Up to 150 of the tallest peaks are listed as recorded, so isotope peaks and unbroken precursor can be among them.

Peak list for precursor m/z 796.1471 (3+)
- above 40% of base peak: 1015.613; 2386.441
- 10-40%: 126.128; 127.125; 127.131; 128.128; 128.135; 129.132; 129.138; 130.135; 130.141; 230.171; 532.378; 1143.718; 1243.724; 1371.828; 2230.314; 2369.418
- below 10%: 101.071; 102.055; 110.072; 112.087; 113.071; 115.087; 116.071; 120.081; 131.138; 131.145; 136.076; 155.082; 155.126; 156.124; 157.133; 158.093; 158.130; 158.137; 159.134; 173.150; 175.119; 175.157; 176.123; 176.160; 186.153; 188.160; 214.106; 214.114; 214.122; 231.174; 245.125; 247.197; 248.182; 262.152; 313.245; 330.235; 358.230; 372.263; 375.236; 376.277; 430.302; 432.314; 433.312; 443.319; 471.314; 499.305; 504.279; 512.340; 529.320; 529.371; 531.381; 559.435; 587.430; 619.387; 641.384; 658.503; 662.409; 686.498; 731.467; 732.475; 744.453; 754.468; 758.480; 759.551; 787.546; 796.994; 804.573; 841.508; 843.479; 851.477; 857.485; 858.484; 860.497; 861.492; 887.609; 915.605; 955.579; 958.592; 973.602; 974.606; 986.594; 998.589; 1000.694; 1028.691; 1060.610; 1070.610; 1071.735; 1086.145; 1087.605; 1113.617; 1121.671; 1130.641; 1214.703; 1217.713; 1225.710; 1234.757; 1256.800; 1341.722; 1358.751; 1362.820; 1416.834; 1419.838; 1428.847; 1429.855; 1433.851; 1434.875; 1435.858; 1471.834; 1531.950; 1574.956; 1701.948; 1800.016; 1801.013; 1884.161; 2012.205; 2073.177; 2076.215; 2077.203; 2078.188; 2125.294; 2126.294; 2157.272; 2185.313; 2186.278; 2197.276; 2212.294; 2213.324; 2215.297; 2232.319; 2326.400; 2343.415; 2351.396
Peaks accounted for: 101.071: imm. Q | 102.055: imm. E | 112.087: imm. R-NH3 | 126.128: tag reporter | 127.125: tag reporter | 127.131: tag reporter | 128.128: tag reporter | 128.135: tag reporter | 129.132: tag reporter | 129.138: tag reporter | 130.135: tag reporter | 130.141: tag reporter | 131.138: tag reporter | 131.145: tag reporter | 155.082: GP internal | 158.093: y1-NH3 | 175.119: y1 | 176.123: y1+i | 230.171: tag ion | 231.174: tag ion+i | 245.125: y2-NH3 | 262.152: y2 | 375.236: y3 | 499.305: y7-H2O(2+) | 504.279: y4 | 512.340: GPK(tmt) internal | 559.435: a1 | 587.430: b1 | 641.384: GPK(tmt)E internal | 658.503: a2 | 686.498: b2 | 759.551: a3 | 787.546: b3 | 887.609: a4 | 915.605: b4 | 958.592: y6 | 998.589: y7-NH3 | 1000.694: a5 | 1015.613: y7 | 1028.691: b5 | 1113.617: y8-NH3 | 1130.641: y8 | 1143.718: b6 | 1225.710: y9-H2O | 1243.724: y9 | 1256.800: b7 | 1341.722: y10-NH3 | 1358.751: y10 | 1371.828: b8 | 1428.847: b9 | 1471.834: y11 | 1800.016: y14 | 1801.013: y14+i | 2012.205: b12 | 2125.294: b13 | 2126.294: b13+i | 2386.441: parent
Plausible peptides:
- (tmt)-K(tmt)VTQLDLDGPK(tmt)ELSR (confidence 99%)
Modifications: a TMT 6/10/11-plex tag on the N-terminus, a TMT 6/10/11-plex tag on K1 and a TMT 6/10/11-plex tag on K11; Elemental formula: C97[13C]12H187N24[15N]3O31; Calculated monoisotopic mass: 2385.4200 Da; Precursor mass error: -0.2 ppm; Matched intensity: 74%; Cleavages seen: 13 of 14; From protein: 28 kDa heat- and acid-stable phosphoprotein (PDAP1, Q13442); Residues: 95-109; Species: Homo sapiens; Observed mass: 2385.419 Da; Order not fixed by the main ion series: P10-K11

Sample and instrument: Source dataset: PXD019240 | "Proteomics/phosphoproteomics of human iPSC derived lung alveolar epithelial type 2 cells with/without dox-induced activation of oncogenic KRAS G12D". The sample was taken from Homo sapiens. The digest was prepared with trypsin. Source instrument: Q Exactive HF-X. Charge deconvolution was applied to those fragments whose charge was readable.